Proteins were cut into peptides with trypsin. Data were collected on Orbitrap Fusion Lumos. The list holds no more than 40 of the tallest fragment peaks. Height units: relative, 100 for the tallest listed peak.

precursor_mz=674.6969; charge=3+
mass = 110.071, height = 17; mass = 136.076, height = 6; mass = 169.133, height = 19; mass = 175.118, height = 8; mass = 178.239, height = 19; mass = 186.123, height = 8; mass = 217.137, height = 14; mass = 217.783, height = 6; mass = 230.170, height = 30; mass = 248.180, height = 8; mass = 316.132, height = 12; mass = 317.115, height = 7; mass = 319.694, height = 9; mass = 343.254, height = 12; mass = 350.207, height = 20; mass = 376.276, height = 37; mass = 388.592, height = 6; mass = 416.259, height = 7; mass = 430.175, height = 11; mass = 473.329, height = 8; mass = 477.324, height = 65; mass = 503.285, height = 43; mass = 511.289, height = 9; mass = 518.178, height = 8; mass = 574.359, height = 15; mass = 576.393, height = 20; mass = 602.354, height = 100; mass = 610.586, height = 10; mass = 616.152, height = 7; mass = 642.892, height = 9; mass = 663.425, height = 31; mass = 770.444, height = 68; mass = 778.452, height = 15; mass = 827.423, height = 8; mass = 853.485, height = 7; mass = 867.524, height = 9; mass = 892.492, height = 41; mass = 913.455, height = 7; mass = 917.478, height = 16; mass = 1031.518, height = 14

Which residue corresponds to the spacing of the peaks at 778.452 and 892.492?
The gap is 114.040, which matches asparagine (N), residue mass 114.043.

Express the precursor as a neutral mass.
It is 2021.069 Da, since (m/z − 1.00728) × 3 gives that value.

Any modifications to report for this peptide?
Yes. Reportable: a TMT 6/10/11-plex tag on the N-terminus, carbamidomethylation on C2, oxidation on M6 and a TMT 6/10/11-plex tag on K14.

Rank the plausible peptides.
(tmt)-LC(cam)VPAM(ox)NVNDSVTK(tmt)
Posterior probability: 0.99

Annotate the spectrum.
tag ion 230.170
internal PAM(ox) 316.132
b1 343.254
y1 376.276
internal PAM(ox)N 430.175
y2 477.324
b2 503.285
a3 574.359
y3 576.393
b3 602.354
y4 663.425
b5 770.444
y5 778.452
b6-CH4SO 853.485
y6 892.492
b6 917.478
b7 1031.518